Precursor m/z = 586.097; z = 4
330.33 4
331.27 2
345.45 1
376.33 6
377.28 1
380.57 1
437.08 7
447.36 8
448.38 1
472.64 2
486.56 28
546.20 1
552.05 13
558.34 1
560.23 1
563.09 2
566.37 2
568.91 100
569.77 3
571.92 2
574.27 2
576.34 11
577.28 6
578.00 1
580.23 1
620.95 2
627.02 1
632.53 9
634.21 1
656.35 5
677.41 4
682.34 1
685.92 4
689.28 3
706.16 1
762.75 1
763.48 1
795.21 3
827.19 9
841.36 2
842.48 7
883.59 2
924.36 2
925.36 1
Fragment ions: b7(2+) 486.56 | y3 576.34 | b14(2+) 827.19 | y2 447.36 | b6(2+) 437.08 | y1 376.33 | y11(2+) 685.92 | y4 689.28 | b10(2+) 620.95 | y2 iso1 448.38 | y1 iso1 377.28
Candidate: [+229.1629]-HPPVVLVPGDLGNQLEAK[+229.1629]
Certainty: very high, 99%
Monoisotopic mass: 2340.3571 Da | Backbone bonds with an ion: 7 of 17 | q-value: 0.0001 | Protein match: Lysosomal phospholipase A and acyltransferase (Pla2g15, Q8VEB4) | Location: 37-54 | Residues whose order the peaks leave open: H1-L6, P8-D10, L11-Q14

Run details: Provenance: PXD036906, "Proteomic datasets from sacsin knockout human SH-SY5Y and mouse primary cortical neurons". The material is from Mus musculus. Protease: trypsin. The data were collected using CID fragmentation. Fragments were measured at unit resolution, so match them within 0.5 m/z.